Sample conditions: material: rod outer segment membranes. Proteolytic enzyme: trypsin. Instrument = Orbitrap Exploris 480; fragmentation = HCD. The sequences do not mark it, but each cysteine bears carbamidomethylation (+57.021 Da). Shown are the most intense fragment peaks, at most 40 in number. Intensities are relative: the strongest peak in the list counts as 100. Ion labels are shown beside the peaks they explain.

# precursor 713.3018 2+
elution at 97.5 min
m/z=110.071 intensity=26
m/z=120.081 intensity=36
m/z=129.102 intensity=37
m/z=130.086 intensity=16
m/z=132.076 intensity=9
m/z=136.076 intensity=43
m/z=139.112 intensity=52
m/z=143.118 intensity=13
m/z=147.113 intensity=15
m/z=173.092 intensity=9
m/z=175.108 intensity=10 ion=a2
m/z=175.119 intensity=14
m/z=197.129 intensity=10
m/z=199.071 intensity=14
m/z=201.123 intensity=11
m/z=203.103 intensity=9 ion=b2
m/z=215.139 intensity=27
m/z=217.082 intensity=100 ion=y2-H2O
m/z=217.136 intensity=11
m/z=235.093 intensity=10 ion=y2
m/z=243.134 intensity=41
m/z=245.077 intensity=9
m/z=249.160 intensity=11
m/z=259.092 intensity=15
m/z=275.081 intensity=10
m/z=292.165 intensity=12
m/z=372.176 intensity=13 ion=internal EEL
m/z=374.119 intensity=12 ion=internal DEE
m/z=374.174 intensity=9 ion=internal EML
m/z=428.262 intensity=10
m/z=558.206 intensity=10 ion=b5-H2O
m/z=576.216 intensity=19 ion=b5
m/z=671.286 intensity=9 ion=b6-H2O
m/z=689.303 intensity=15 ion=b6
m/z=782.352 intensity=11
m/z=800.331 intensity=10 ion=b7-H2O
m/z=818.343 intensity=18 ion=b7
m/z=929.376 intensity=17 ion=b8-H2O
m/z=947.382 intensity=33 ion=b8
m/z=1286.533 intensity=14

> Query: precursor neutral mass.
M = (m/z − 1.00728) × 2 = 1424.589 Da.

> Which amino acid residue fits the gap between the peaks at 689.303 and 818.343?
The separation is 129.040, consistent with glutamate (E) at residue mass 129.043.

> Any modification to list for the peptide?
No modifications to list.

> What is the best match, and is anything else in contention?
TTDEELEEMLES [firm]

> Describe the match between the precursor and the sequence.
Theoretical m/z 713.3005; mass error +1.8 ppm.

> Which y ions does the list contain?
y2.